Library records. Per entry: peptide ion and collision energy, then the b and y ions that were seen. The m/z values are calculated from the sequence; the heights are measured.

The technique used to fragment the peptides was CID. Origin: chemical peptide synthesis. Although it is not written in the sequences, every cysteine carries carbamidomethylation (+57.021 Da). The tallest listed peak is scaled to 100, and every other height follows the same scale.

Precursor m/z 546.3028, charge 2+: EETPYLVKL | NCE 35
259.092 3 b2, 260.197 100 y2, 318.210 1 y5(2+), 359.265 25 y3, 360.140 7 b3, 366.736 21 y6(2+)
417.260 8 y7(2+), 472.349 36 y4, 480.755 64 b8(2+), 620.256 1 b5, 635.413 4 y5, 732.465 28 y6
733.340 10 b6, 832.409 24 b7, 833.513 19 y7, 960.504 7 b8, 962.556 1 y8

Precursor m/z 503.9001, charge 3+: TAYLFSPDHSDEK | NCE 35
147.113 1 y1, 173.092 7 b2, 196.095 1 y3(2+), 239.611 1 y4(2+), 276.155 8 y2, 308.140 1 y5(2+)
336.155 7 b3, 365.654 1 y6(2+), 391.182 1 y3, 414.180 6 y7(2+), 449.239 6 b4, 457.696 7 y8(2+)
478.214 1 y4, 516.743 1 b9(2+), 531.230 22 y9(2+), 560.259 1 b10(2+), 587.772 17 y10(2+), 596.308 2 b5
615.273 1 y5, 617.772 3 b11(2+), 669.304 100 y11(2+), 682.294 1 b12(2+), 683.340 1 b6, 704.823 2 y12(2+)
730.300 1 y6, 780.393 1 b7, 827.353 3 y7, 895.420 1 b8, 914.385 1 y8, 1032.479 1 b9
1061.453 1 y9

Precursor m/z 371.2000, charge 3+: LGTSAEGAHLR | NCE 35
171.113 15 b2, 175.119 1 y1, 213.135 2 y3(2+), 272.160 5 b3, 277.164 11 y5(2+), 288.203 2 y2
341.685 4 y6(2+), 359.193 40 b4, 377.204 6 y7(2+), 420.720 38 y8(2+), 425.262 3 y3, 430.230 1 b5
469.241 1 b10(2+), 471.244 99 y9(2+), 496.299 1 y4, 499.754 100 y10(2+), 553.320 3 y5, 559.272 1 b6
616.294 1 b7, 682.363 1 y6, 753.400 1 y7, 824.390 1 b9

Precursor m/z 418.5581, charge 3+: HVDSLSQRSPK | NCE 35
147.113 4 y1, 166.102 1 y3(2+), 220.100 6 b4(2+), 237.135 28 b2, 244.153 7 y4(2+), 244.166 7 y2
276.642 1 b5(2+), 308.182 3 y5(2+), 320.158 4 b6(2+), 331.198 7 y3, 351.698 23 y6(2+), 352.162 23 b3
384.188 3 b7(2+), 439.194 18 b4, 451.756 43 y8(2+), 462.238 11 b8(2+), 487.299 6 y4, 505.754 34 b9(2+)
509.270 100 y9(2+), 552.278 11 b5, 554.281 11 b10(2+), 558.804 75 y10(2+), 615.357 8 y5, 639.310 2 b6
702.389 12 y6, 767.368 1 b7, 815.473 1 y7, 902.505 1 y8, 923.469 1 b8, 1010.501 1 b9
1017.532 1 y9

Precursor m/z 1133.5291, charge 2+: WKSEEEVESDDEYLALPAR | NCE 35
315.182 1 b2, 343.209 39 y3, 402.214 4 b3, 456.293 35 y4, 524.277 1 y9(2+), 527.330 31 y5
531.256 4 b4, 610.259 1 b10(2+), 625.307 3 y11(2+), 640.414 27 y6, 660.299 10 b5, 667.773 1 b11(2+)
732.294 2 b12(2+), 789.341 16 b6, 803.477 27 y7, 868.405 3 y15(2+), 870.368 6 b14(2+), 888.410 37 b7
932.520 55 y8, 962.428 6 b16(2+), 976.442 2 y17(2+), 1017.452 40 b8, 1040.490 29 y18(2+), 1046.473 4 b18(2+)
1047.547 59 y9, 1104.484 11 b9, 1162.574 30 y10, 1219.511 25 b10, 1249.606 91 y11, 1334.538 31 b11
1378.649 100 y12, 1463.581 14 b12, 1477.717 58 y13, 1606.760 35 y14, 1626.644 18 b13, 1735.802 15 y15
1739.728 28 b14, 1810.765 36 b15, 1864.845 13 y16, 1923.849 73 b16, 1951.877 47 y17

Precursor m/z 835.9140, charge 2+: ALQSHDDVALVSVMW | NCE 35
313.187 1 b3, 336.138 30 y2, 384.170 1 b7(2+), 400.219 1 b4, 433.704 1 b8(2+), 435.206 2 y3
469.222 1 b9(2+), 522.238 28 y4, 525.764 9 b10(2+), 537.278 1 b5, 575.299 10 b11(2+), 618.815 7 b12(2+)
621.307 11 y5, 636.308 1 y11(2+), 652.305 1 b6, 668.349 13 b13(2+), 679.824 1 y12(2+), 733.869 28 b14(2+)
734.391 33 y6, 767.332 2 b7, 800.395 2 y14(2+), 805.428 8 y7, 866.400 12 b8, 904.496 1 y8
937.437 15 b9, 1019.523 1 y9, 1050.521 29 b10, 1134.550 1 y10, 1149.590 100 b11, 1236.622 8 b12
1271.609 1 y11, 1335.690 19 b13, 1358.641 1 y12, 1466.731 2 b14

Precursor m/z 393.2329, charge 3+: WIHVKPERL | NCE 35
132.102 4 y1, 144.605 1 y2(2+), 209.126 1 y3(2+), 219.118 1 b3(2+), 257.653 13 y4(2+), 288.203 1 y2
300.171 9 b2, 321.700 4 y5(2+), 332.700 6 b5(2+), 371.235 9 y6(2+), 381.227 1 b6(2+), 417.246 1 y3
437.230 5 b3, 439.764 100 y7(2+), 445.748 1 b7(2+), 496.306 30 y8(2+), 514.298 19 y4, 523.798 9 b8(2+)
536.298 1 b4, 642.393 4 y5, 664.393 1 b5, 741.462 1 y6, 761.446 1 b6

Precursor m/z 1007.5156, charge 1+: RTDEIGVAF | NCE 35
336.192 1 y3, 373.183 99 b3, 393.213 1 y4, 502.226 52 b4, 506.297 1 y5, 615.310 13 b5
635.340 1 y6, 672.331 25 b6, 771.400 45 b7, 842.437 100 b8, 851.415 1 y8